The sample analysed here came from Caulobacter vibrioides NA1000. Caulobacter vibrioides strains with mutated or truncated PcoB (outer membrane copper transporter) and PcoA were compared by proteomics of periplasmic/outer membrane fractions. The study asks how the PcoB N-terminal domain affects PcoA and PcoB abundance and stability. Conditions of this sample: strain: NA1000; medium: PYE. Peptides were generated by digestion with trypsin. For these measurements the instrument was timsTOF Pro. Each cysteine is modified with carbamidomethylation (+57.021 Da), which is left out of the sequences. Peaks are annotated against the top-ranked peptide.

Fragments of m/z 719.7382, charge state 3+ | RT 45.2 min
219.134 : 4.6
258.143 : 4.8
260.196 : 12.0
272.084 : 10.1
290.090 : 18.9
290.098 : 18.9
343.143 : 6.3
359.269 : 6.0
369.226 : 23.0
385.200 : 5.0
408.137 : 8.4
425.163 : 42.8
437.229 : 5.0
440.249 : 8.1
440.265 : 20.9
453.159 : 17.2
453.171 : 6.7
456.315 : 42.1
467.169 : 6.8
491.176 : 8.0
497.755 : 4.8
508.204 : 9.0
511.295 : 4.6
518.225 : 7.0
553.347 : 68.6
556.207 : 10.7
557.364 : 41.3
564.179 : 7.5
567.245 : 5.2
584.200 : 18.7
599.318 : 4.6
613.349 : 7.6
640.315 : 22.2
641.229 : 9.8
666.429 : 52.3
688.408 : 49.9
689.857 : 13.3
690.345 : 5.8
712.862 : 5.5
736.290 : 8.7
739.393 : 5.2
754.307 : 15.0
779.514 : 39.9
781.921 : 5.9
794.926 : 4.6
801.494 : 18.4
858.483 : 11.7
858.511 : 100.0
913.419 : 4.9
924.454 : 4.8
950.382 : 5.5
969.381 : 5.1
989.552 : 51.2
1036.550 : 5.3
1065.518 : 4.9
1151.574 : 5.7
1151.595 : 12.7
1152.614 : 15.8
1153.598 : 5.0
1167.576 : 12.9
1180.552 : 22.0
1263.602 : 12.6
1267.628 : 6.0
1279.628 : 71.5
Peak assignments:
258.143,a3
369.226,y3
440.265,y4
553.347,y5
640.315,b12 2+
666.429,y6
689.857,b13 2+
779.514,y7
1036.550,b10
1151.574,b11
1279.628,b12
Interpretation: VDAVISHNSIDQVILIAPPR
Conf.: good
Other candidates: none
Molecular formula: C96H161N27O29; Monoisotopic mass: 2156.1954 Da; Mass error: -1.2 ppm; Explained intensity: 30%; Backbone bonds with an ion: 8 of 19; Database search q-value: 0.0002; Protein: Host cell attachment protein (CCNA_02604, A0A0H3CAZ2); Position in protein: 73-92; Protein's organism: Caulobacter vibrioides; Precursor neutral mass: 2156.193 Da